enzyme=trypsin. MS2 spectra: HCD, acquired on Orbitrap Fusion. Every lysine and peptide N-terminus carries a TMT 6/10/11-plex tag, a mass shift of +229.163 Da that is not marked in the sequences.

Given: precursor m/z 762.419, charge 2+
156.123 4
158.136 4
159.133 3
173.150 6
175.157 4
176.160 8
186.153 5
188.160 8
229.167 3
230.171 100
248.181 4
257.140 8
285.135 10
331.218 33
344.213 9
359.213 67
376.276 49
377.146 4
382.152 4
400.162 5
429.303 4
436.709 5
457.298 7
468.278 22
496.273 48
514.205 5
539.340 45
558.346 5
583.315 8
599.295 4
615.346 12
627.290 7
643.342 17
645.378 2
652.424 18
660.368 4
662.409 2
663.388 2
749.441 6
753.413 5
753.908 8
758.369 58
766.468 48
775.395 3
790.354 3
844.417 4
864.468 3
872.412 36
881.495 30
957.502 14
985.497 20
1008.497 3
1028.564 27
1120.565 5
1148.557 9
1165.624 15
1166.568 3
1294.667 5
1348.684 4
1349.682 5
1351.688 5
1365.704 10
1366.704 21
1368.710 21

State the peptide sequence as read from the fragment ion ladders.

The precursor ion (m/z 762.419, charge 2+) has a neutral mass of 1522.823 Da.

Starting from water plus a proton (19.018), the y series reads from the C-terminus:
y1 376.276: +357.258 = K(+229.16)
y2 539.340: +163.064 = Y
y3 652.424: +113.084 = L/I
y4 766.468: +114.044 = N
y5 881.495: +115.027 = D
y6 1028.564: +147.069 = F
y7 1165.624: +137.060 = H
The whole peptide (MH+) lies 358.21 above the last y ion, matching E with the terminal +229.16

b ladder, starting at 1.007 for a proton, read from the N-terminus:
b1 359.213: +358.206 = E with the terminal +229.16
b2 496.273: +137.060 = H
b3 643.342: +147.069 = F
b4 758.369: +115.027 = D
b5 872.412: +114.043 = N
b6 985.497: +113.085 = L/I
b7 1148.557: +163.060 = Y
MH+ - H2O - last b ion: 357.26 = K(+229.16)

The matched peptide is EHFDNLYK, calculated mass 1522.819 Da. These steps cannot tell L from I.

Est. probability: 0.99
Annotation:
ion	m/z
tag ion	230.171
b(1)	359.213
b(4)	758.369
y(1)	376.276
y(4)	766.468
b(2)	496.273
y(2)	539.340
b(5)	872.412
a(1)	331.218
y(5)	881.495
y(6)	1028.564
a(2)	468.278
b(6)	985.497
y(3)	652.424
b(3)	643.342
y(7)	1165.624
a(6)	957.502
a(3)	615.346
internal-HF	285.135
b(7)	1148.557
precursor-17^2	753.908
internal-HF-28	257.140
y(7)^2	583.315
y(4)-17	749.441
internal-HFDN	514.205
internal-HFD	400.162
precursor-18^2	753.413
b(5)^2	436.709
a(7)	1120.565
a(5)	844.417
internal-FDN	377.146
y(5)-17	864.468